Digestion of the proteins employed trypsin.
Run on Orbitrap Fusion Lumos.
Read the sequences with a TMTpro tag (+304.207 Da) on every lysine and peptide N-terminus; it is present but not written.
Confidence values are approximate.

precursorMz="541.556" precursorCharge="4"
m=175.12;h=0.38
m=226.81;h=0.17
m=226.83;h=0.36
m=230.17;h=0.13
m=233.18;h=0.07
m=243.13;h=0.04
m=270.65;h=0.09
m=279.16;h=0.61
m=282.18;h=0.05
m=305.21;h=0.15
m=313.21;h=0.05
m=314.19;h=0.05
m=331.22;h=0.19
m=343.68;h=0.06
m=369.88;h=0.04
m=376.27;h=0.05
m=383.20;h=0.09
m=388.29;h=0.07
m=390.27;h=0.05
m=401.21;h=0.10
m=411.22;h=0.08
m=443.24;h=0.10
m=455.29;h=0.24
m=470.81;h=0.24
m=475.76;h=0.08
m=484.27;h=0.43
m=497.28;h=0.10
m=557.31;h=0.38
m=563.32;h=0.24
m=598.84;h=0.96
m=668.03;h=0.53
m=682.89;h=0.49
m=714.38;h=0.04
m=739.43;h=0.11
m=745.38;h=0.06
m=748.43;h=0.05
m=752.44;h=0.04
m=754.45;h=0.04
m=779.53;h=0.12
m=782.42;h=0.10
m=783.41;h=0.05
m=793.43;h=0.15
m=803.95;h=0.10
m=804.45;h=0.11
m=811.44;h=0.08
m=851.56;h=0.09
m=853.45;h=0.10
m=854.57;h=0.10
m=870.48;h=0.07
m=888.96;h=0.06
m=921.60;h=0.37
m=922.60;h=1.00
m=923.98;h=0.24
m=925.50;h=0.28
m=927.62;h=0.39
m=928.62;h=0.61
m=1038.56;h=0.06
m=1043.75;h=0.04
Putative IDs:
#1 GKDESAPALEPERR [very high, 99%]
Modifications: only the fixed ones | Molecular formula: C80[13C]14H157N23[15N]4O30 | Calculated monoisotopic mass: 2162.1941 Da | Explained intensity: 49% | Bond coverage: 9 of 13 | Observed mass: 2162.195 Da
Peak labels: 175.12 -> y1, 243.13 -> int. LE, 270.65 -> y4-NH3++, 279.16 -> y4++, 282.18 -> int. PAL, 305.21 -> whole tag, 313.21 -> y2-H2O, 314.19 -> y2-NH3, 331.22 -> y2, 343.68 -> y5++, 383.20 -> int. PER, 411.22 -> int. PALE, 443.24 -> y3-NH3, 455.29 -> b3++, 475.76 -> y8-NH3++, 484.27 -> y8++, 557.31 -> y4, 563.32 -> b5++, 598.84 -> b6++, 682.89 -> b8++, 739.43 -> b9++, 782.42 -> y6-NH3, 803.95 -> b10++, 804.45 -> b10++ M+1, 853.45 -> y7-NH3, 870.48 -> y7, 1038.56 -> y9